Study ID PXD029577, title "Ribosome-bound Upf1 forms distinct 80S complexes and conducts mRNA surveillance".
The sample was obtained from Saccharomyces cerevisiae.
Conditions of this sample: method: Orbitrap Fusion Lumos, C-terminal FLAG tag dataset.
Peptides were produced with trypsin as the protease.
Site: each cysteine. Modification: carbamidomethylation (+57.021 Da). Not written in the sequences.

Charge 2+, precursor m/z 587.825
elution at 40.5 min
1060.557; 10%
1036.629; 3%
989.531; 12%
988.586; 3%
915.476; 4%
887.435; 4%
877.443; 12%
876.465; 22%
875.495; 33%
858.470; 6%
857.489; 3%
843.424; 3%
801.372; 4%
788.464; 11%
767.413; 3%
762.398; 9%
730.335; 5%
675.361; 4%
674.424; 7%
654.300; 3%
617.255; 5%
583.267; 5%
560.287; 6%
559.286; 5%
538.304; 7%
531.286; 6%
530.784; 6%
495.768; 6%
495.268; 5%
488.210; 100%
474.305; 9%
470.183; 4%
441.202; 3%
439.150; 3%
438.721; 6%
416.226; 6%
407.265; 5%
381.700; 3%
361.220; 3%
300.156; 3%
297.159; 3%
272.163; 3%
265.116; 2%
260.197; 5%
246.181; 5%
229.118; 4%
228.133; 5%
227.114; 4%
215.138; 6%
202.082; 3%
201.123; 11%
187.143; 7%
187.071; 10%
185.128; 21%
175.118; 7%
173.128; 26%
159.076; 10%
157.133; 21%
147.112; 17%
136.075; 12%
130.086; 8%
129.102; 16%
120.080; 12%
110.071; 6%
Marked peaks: 175.118 is y1 +R, 361.220 is y3 +SV, 474.305 is y4 +L, 674.424 is y6 +SI, 788.464 is y7 +N, 875.495 is y8 +S, 988.586 is y9 +L, 187.071 is b2 +DA, 300.156 is b3 +L, 857.489 is y8-H2O, 858.470 is y8-NH3, 159.076 is a2, 272.163 is a3
Top candidate: DALSNSILSVR
How sure: confident, 99%
Modified residues: none; Molecular formula: C49H87N15O18; Backbone bonds with an ion: 7 of 10; From protein: Mediator of RNA polymerase II transcription subunit 20 (SRB2, P34162); Organism: Saccharomyces cerevisiae; Residues whose order the peaks leave open: D1-A2, S6-I7, S9-V10